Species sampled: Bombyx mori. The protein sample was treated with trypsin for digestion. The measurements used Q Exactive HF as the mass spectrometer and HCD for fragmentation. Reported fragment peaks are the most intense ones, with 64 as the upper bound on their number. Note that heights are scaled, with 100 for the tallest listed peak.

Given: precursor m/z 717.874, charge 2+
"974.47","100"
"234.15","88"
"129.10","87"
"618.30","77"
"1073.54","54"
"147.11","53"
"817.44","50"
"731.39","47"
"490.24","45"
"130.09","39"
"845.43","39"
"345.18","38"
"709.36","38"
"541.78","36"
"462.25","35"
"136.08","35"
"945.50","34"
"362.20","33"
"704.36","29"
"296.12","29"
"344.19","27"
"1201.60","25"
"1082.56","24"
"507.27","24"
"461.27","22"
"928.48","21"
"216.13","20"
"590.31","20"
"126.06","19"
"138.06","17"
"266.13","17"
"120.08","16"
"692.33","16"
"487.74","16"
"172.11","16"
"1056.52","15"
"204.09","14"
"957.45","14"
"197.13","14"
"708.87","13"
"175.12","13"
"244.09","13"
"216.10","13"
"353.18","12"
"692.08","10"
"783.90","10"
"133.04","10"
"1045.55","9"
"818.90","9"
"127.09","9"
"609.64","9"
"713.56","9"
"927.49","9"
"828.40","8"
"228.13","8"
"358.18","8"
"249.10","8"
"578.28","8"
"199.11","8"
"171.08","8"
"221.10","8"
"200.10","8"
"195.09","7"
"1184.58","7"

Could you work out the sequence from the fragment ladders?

The precursor is at m/z 717.874, its charge is 2+, and its neutral mass is 1433.733 Da.

With water plus a proton (19.018) as the starting point, the y ladder from the C-terminus reads:
y1 147.11: +128.09 = K
y2 234.15: +87.04 = S
y3 362.20: +128.05 = Q
y4 461.27: +99.07 = V
y5 590.31: +129.04 = E
y6 704.36: +114.05 = N
y7 817.44: +113.08 = L/I
y8 945.50: +128.06 = Q
y9 1082.56: +137.06 = H
Beyond the last y ion, up to the whole peptide (MH+): 352.18 = a gap, left open

The b series goes from the N-terminus, and its starting value is a proton (1.007):
b? 353.18: +352.17 = a gap, left open
b? 490.24: +137.06 = H
b? 618.30: +128.06 = Q
b? 731.39: +113.09 = L/I
b? 845.43: +114.04 = N
b? 974.47: +129.04 = E
b? 1073.54: +99.07 = V
b? 1201.60: +128.06 = Q
Last b ion to MH+ minus water: 215.13 = a gap that could be K + S

So far the sequence reads <gap 352.17>HQLNEVQSK, with masses in place of the unread parts. Any L could be I.

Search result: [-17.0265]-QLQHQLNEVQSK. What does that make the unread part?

[-17.0265]-QLQ weighs 352.175, for the gap of 352.17.
Its calculated mass is 1433.726 Da, and the precursor gives 1433.733.

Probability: 99%
Peak assignments: 147.11 -> y_1, 234.15 -> y_2, 362.20 -> y_3, 461.27 -> y_4, 590.31 -> y_5, 704.36 -> y_6, 817.44 -> y_7, 945.50 -> y_8, 1082.56 -> y_9, 541.78 -> y_9++, 353.18 -> b_3, 490.24 -> b_4, 618.30 -> b_5, 731.39 -> b_6, 845.43 -> b_7, 974.47 -> b_8, 487.74 -> b_8++, 1073.54 -> b_9, 1201.60 -> b_10, 129.10 -> y_1-H2O, 130.09 -> y_1-NH3, 216.13 -> y_2-H2O, 344.19 -> y_3-H2O, 345.18 -> y_3-NH3, 927.49 -> y_8-H2O, 928.48 -> y_8-NH3, 828.40 -> b_7-NH3, 957.45 -> b_8-NH3, 1056.52 -> b_9-NH3, 1184.58 -> b_10-NH3, 197.13 -> a_2, 462.25 -> a_4, 1045.55 -> a_9, 708.87 -> parent-H2O++, 709.36 -> parent-NH3++, 216.10 -> internal-QS, 228.13 -> internal-LN, 244.09 -> internal-NE, 266.13 -> internal-QH, 507.27 -> internal-LQHQ